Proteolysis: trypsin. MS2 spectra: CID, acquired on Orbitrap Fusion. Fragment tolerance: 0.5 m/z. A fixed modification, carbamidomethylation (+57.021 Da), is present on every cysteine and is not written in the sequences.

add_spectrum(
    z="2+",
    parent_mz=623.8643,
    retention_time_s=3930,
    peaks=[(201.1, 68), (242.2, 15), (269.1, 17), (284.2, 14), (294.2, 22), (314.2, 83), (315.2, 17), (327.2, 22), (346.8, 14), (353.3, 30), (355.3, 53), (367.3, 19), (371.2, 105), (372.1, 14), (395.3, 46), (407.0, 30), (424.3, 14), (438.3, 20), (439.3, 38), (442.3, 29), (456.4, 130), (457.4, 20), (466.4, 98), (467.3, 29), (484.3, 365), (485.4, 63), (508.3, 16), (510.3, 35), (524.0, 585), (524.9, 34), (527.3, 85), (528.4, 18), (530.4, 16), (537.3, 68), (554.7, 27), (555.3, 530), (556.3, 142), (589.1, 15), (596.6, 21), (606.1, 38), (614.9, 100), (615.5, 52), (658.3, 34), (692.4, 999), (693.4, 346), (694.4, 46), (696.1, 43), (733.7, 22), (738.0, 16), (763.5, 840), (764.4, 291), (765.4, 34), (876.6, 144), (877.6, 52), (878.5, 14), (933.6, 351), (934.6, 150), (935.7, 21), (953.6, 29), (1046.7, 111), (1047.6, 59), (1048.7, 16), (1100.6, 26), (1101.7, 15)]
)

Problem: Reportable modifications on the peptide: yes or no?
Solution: No, there is none to report.

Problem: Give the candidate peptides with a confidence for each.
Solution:
1) AELGLAPSTLFK, probability 99%

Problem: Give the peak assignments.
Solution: 692.4 (y(6)); 763.5 (y(7)); 524.0 (y(10)++); 555.3 (b(6)); 484.3 (b(5)); 933.6 (y(9)); 693.4 (y(6) isotope); 764.4 (y(7) isotope); 934.6 (y(9) isotope); 876.6 (y(8)); 556.3 (b(6) isotope); 456.4 (a(5)); 1046.7 (y(10)); 371.2 (b(4)); 614.9 (precursor-H2O++); 466.4 (b(5)-H2O); 527.3 (a(6)); 314.2 (b(3)); 537.3 (b(6)-H2O); 201.1 (b(2)); 485.4 (b(5) isotope); 1047.6 (y(10) isotope); 877.6 (y(8) isotope); 353.3 (b(4)-H2O); 953.6 (b(10)); 1100.6 (b(11)); 294.2 (y(2)); 508.3 (y(4)); 1101.7 (b(11) isotope); 372.1 (b(4) isotope)

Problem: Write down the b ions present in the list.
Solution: b2, b3, b4, b5, b6, b10 and b11.

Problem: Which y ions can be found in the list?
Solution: y2, y4, y6, y7, y8, y9 and y10.

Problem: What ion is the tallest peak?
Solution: The peak at m/z 692.4 is assigned to y(6), which represents the last 6 residues (PSTLFK), charge 1+.

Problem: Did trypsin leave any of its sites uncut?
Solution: It has none.